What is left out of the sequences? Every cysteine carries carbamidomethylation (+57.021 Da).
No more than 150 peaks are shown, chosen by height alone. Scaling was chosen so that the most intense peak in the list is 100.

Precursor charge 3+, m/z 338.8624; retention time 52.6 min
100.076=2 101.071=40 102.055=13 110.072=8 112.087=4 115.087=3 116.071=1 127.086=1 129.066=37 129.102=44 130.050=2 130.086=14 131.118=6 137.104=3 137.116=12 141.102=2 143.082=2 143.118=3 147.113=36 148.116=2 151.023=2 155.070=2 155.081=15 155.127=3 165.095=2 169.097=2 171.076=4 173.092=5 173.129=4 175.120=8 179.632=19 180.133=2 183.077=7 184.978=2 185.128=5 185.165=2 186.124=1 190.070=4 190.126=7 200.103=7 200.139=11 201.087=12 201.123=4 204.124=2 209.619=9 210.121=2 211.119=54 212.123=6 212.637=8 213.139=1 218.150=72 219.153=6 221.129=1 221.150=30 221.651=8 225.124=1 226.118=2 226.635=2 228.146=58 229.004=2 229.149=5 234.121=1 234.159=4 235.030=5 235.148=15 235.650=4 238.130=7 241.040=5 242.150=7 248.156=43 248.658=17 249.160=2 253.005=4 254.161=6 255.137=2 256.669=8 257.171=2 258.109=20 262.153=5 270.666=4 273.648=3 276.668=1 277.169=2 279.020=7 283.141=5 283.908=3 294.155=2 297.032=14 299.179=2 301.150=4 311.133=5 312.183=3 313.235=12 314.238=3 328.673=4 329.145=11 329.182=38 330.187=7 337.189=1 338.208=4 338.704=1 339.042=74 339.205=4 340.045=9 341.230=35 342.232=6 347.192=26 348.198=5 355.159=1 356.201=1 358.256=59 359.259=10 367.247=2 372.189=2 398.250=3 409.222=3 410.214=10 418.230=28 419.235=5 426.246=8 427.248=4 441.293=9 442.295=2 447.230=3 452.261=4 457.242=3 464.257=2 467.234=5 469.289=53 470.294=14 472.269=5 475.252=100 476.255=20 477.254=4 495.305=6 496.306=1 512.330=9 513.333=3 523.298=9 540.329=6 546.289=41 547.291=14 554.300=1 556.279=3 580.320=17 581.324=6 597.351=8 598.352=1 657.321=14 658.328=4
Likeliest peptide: ARIQAGAEAK
Assignment confidence: firm, 99%
Lower-ranked matches: n/a
Mods: none; Molecular formula: C42H75N15O14; Error: +3.5 ppm; Precursor neutral mass: 1013.565 Da
Ions assigned: immonium Q at 101.07, immonium E at 102.06, immonium R-NH3 at 112.09, internal AG at 129.07, y1-H2O at 129.10, y1-NH3 at 130.09, y1 at 147.11, y1 isotope at 148.12, y3-H2O++ at 165.10, internal AE-CO at 173.09, internal AE-H2O at 183.08, internal QA at 200.10, y2-H2O at 200.14, internal AE at 201.09, y2-NH3 at 201.12, y4++ at 209.62, y4++ isotope at 210.12, b2-NH3 at 211.12, b2-NH3 isotope at 212.12, y2 at 218.15, y2 isotope at 219.15, b4-NH3++ at 226.64, b2 at 228.15, b2 isotope at 229.15, b4++ at 235.15, b4++ isotope at 235.65, y5++ at 238.13, internal IQ at 242.15, internal GAE at 258.11, b5-NH3++ at 262.15, b5++ at 270.67, y6++ at 273.65, b6++ at 299.18, a3 at 313.24, a3 isotope at 314.24, y7-H2O++ at 328.67, internal AGAE at 329.15, y3-H2O at 329.18, y3-H2O isotope at 330.19, b3 at 341.23, b3 isotope at 342.23, y3 at 347.19, y3 isotope at 348.20, internal RIQ at 398.25, y4 at 418.23, y4 isotope at 419.24, a4 at 441.29, a4 isotope at 442.30, b4-NH3 at 452.26, y5-H2O at 457.24, b4 at 469.29, b4 isotope at 470.29, y9++ at 472.27, y5 at 475.25, y5 isotope at 476.26, a5 at 512.33, a5 isotope at 513.33, b5-NH3 at 523.30, b5 at 540.33, y6 at 546.29, y6 isotope at 547.29, b6-NH3 at 580.32, b6-NH3 isotope at 581.32, b6 at 597.35, b6 isotope at 598.35, y7-NH3 at 657.32, y7-NH3 isotope at 658.33

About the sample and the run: Sample: Homo sapiens. Sample details: material: breast tumour tissue (FFPE) spiked with super-SILAC mix. Cleaved with trypsin. Method used for fragmentation: HCD.